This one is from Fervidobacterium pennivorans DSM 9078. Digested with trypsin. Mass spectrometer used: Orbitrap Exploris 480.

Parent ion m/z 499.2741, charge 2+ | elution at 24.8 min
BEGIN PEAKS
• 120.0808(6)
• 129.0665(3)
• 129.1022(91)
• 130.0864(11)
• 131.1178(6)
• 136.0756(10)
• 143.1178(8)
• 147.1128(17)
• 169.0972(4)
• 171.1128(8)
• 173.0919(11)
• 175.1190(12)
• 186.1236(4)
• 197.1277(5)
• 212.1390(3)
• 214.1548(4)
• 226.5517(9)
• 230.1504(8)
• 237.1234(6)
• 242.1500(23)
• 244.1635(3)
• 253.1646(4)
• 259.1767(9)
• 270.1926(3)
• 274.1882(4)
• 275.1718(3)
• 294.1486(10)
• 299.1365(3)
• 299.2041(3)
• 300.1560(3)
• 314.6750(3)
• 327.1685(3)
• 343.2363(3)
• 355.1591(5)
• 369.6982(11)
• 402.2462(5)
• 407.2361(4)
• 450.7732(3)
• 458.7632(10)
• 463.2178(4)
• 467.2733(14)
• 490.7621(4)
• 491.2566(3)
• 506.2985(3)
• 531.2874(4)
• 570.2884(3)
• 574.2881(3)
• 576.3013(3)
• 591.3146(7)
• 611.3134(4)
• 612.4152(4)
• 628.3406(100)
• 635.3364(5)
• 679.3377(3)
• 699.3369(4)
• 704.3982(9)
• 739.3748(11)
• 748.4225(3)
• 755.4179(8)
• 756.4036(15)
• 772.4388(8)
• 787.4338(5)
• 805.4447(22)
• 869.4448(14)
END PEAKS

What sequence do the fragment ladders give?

From precursor m/z 499.2741 and charge 2+, the neutral mass comes to 996.534 Da.

y series from the C-terminal end, starting value H2O + H+ (19.018):
y1 147.1128: +128.0950 = K
y2 294.1486: +147.0358 = M(+15.99)
y3 407.2361: +113.0875 = L/I
y5 699.3369: +292.1008 = a gap that may be E + Y (this step gives no order)
y7 869.4448: +170.1079 = a gap that may be A + V, or G + L/I (this step gives no order)
Whole peptide (MH+) minus the last y ion: 128.10 = K

b ions read from the N-terminal end; the starting point is a proton (1.007):
b2 186.1236: +185.1163 = a gap that may be G + K (this step gives no order)
b3 299.2041: +113.0805 = L/I
b5 591.3146: +292.1105 = a gap that may be E + Y (this step gives no order)
b6 704.3982: +113.0836 = L/I
End of the b ladder to MH+ - H2O: 275.13 = a gap that may be F + Q, or K + M(+15.99) (this step gives no order)

Between the cleavages of b 186.1236 and y 869.4448, by the precursor mass: 57.02 = G

Sequence with mass gaps: KGL<gap 292.1105>LM[+15.9949]K. Mass does not tell L from I, so L stands for either.

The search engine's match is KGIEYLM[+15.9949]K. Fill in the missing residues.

EY weighs 292.106, for the gap of 292.1105.
Peptide mass: 996.531 Da (calculated).

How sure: 98%
Interpreted peaks: y1 = 147.1128 | y2 = 294.1486 | y3 = 407.2361 | y5 = 699.3369 | y7 = 869.4448 | b2 = 186.1236 | b3 = 299.2041 | b5 = 591.3146 | b6 = 704.3982 | y1-H2O = 129.1022 | y1-NH3 = 130.0864 | y2-CH4SO = 230.1504 | y3-CH4SO = 343.2363 | y4-CH4SO = 506.2985 | y5-CH4SO = 635.3364 | y6-CH4SO = 748.4225 | y7-CH4SO = 805.4447 | b2-NH3 = 169.0972 | b5-NH3 = 574.2881 | b7-CH4SO = 787.4338 | prec-CH4SO^2 = 467.2733 | prec-NH3^2 = 490.7621 | imm Y = 136.0756